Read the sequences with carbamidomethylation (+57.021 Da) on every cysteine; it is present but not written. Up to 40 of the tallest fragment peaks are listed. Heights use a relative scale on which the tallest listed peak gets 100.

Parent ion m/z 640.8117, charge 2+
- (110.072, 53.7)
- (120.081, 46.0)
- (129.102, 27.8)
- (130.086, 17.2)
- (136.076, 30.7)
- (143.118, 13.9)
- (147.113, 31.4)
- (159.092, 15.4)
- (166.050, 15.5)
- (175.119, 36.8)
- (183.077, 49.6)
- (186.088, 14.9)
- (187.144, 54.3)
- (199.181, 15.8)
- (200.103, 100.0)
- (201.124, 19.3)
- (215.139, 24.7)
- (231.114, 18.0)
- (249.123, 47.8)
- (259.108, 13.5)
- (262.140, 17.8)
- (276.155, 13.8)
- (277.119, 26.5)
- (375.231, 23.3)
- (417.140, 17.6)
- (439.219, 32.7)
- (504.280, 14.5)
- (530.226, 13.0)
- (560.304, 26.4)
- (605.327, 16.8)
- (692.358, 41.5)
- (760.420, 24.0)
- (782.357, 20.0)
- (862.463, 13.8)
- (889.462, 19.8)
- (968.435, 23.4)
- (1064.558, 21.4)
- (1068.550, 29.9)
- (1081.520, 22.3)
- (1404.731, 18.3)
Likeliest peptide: AQLWN(+0.98)DIYEK (confidence 95%)
Chemical formula: C59H85N13O19 | Error: +0.3 ppm | Intensity explained: 38% | Cleavages seen: 6 of 9 | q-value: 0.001 | Measured neutral mass: 1279.609 Da
Peaks accounted for: {"y1+": 147.113, "y2+": 276.155, "y3+": 439.219, "y6+": 782.357, "y7+": 968.435, "y8+": 1081.520, "b2+": 200.103, "y1-H2O+": 129.102, "y1-NH3+": 130.086, "b2-NH3+": 183.077, "WN(+0.98)D internal": 417.140, "LWN(+0.98)D internal": 530.226, "Imm-Y": 136.076, "Imm-W": 159.092}

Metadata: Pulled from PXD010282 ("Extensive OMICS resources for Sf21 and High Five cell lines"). Species in the dataset: Spodoptera frugiperda and Trichoplusia ni. Sample conditions: strain: Sf21; material: cells; extract: tryptic peptides, high pH reversed-phase prefractionated; method: MaxQuant Andromeda peak list, HCD FTMS. Proteins were cut into peptides with trypsin. Peaks come from MaxQuant's processed lists, in which most multiply charged fragments are given as 1+.